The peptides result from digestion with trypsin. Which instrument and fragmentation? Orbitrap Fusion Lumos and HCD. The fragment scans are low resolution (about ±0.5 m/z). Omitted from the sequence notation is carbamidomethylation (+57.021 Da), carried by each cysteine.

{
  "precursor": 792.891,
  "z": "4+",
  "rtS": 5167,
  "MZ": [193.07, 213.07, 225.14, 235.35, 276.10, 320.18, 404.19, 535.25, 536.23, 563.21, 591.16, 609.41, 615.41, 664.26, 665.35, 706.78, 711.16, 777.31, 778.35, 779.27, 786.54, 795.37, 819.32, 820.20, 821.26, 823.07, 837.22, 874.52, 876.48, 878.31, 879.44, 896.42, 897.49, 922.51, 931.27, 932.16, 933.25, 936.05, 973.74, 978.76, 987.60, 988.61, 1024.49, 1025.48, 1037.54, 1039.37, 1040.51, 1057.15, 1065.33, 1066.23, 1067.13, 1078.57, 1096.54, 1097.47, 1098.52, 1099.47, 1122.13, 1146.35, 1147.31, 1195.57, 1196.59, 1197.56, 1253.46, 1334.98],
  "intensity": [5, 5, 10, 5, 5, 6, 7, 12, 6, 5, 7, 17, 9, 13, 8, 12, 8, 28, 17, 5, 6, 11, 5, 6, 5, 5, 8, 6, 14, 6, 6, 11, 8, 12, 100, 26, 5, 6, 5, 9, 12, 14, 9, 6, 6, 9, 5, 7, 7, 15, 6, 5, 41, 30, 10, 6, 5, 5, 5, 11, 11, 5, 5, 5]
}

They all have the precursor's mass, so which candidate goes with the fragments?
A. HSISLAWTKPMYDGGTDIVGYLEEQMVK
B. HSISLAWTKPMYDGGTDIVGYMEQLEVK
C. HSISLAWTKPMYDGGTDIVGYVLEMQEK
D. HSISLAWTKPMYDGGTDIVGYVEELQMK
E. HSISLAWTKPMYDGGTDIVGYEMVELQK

C. Matches among the b and y ions: 17 for A, 18 for B, 26 for C, 19 for D and 17 for E.

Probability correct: 0.99
What each peak is: b17^2 931.27, y9 1096.54, y9 M+1 1097.47, y6 777.31, b6 609.41, y6 M+1 778.35, y7 876.48, y5 664.26, b18^2 987.60, y4 535.25, b8 896.42, b22^2 1196.59, b7 795.37, y10 1195.57, b2 225.14, b9 or y18^2 1024.49, y8 1039.37, b8 M+1 897.49, y3 404.19, b3-18 320.18, y9-18 1078.57, y8 M+1 1040.51, y2 276.10, b15^2 823.07, b4^2 213.07